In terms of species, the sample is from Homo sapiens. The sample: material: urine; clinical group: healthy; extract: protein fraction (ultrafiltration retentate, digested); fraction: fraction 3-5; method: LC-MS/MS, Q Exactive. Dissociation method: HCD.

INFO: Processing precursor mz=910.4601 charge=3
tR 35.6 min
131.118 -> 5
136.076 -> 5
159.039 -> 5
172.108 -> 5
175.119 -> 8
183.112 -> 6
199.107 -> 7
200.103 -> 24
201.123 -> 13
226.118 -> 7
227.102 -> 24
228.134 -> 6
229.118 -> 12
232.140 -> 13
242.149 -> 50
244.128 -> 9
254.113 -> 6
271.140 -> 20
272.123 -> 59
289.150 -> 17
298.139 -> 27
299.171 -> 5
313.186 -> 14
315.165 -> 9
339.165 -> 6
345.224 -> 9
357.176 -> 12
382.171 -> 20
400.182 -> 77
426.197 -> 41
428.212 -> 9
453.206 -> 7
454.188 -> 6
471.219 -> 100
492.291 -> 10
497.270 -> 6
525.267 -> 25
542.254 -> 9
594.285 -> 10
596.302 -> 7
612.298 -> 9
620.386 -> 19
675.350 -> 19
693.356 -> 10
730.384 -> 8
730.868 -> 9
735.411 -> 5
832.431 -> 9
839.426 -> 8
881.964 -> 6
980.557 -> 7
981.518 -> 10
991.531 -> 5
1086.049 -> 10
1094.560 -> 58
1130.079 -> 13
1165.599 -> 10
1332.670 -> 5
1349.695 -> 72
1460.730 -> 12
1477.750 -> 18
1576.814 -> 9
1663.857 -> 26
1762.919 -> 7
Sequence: [+43.0058]-DLQAAPEAQVSVQPNFQQDKFLGR (secure, 99%)
Intensity explained: 85% | Source protein: Prostaglandin-H2 D-isomerase (PTGDS, P41222) | Location: 19-42 | Taxon: Homo sapiens | Measured neutral mass: 2728.358 Da
Peak identities: 159.04 is b1, 172.11 is int. QA-CO, 175.12 is y1, 199.11 is int. PE-CO, 200.10 is int. QA, 226.12 is int. QP, 227.10 is int. PE, 228.13 is int. QV, 232.14 is y2, 242.15 is int. LQ, 244.13 is a2, 254.11 is b2-H2O, 271.14 is int. QAA, 272.12 is b2, 298.14 is int. APE, 299.17 is int. AQV, 313.19 is int. LQA, 315.17 is int. QVS, 345.22 is y3, 382.17 is b3-H2O, 400.18 is b3, 426.20 is int. PEAQ, 428.21 is int. EAQV, 453.21 is b4-H2O, 454.19 is b4-NH3, 471.22 is b4, 492.29 is y4, 525.27 is int. PEAQV, 542.25 is b5, 612.30 is int. PEAQVS, 620.39 is y5, 675.35 is y11^2, 730.87 is y12-NH3^2, 735.41 is y6, 832.43 is y14^2, 881.96 is y15^2, 981.52 is y17^2, 991.53 is y8, 1086.05 is y19-NH3^2, 1094.56 is y19^2, 1130.08 is y20^2, 1165.60 is y21^2, 1332.67 is y11-NH3, 1349.70 is y11, 1576.81 is y13, 1663.86 is y14, 1762.92 is y15